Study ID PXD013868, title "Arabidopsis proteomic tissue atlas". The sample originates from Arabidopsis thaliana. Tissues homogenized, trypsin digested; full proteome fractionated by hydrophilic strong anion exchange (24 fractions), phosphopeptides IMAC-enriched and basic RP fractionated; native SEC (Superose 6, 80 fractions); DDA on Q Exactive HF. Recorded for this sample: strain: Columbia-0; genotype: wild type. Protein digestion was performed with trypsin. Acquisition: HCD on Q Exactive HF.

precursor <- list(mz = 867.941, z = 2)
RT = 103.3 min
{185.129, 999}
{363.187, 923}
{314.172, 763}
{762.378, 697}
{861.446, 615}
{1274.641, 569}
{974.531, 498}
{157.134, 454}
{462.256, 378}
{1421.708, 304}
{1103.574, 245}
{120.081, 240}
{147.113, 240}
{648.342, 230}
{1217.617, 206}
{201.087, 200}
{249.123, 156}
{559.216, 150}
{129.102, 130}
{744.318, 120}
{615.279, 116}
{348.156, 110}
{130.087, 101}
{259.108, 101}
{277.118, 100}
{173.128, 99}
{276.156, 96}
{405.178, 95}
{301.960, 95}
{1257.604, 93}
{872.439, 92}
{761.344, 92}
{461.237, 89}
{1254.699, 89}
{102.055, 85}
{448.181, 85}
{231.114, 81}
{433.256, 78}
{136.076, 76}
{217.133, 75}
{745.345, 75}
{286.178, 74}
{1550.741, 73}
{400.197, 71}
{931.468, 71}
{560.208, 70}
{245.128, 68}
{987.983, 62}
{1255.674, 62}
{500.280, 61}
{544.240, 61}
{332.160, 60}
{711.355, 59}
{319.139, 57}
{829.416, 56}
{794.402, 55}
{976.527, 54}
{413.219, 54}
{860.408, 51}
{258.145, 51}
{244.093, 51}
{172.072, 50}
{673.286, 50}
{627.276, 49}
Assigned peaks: 102.06 is Imm-E, 120.08 is Imm-F, 129.10 is y1-H2O, 130.09 is y1-NH3, 147.11 is y1, 157.13 is a2, 172.07 is internal GN, 185.13 is b2, 201.09 is internal AE, 244.09 is internal NE, 249.12 is internal EF-CO, 258.15 is y2-H2O, 259.11 is internal EF-H2O, 276.16 is y2, 277.12 is internal EF, 286.18 is a3, 314.17 is b3, 319.14 is internal FGN, 348.16 is internal AEF, 363.19 is y3, 400.20 is internal VNW, 405.18 is internal AEFG, 448.18 is internal EFGN, 461.24 is b4, 462.26 is y4, 615.28 is b6-NH3, 711.36 is y12^2, 744.32 is b7-NH3, 745.35 is y6-NH3, 761.34 is b7, 762.38 is y6, 861.45 is y7, 974.53 is y8, 1103.57 is y9, 1217.62 is y10, 1257.60 is y11-NH3, 1274.64 is y11, 1421.71 is y12, 1550.74 is y13
Top candidate: IAEFGNELVNWVSEK (99%)
Molecular formula: C79H119N19O25
Intensity explained: 83%
Backbone bonds with an ion: 12 of 14
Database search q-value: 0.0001
Observed mass: 1733.867 Da
Residues the ladder does not order: I1-A2, N10-W11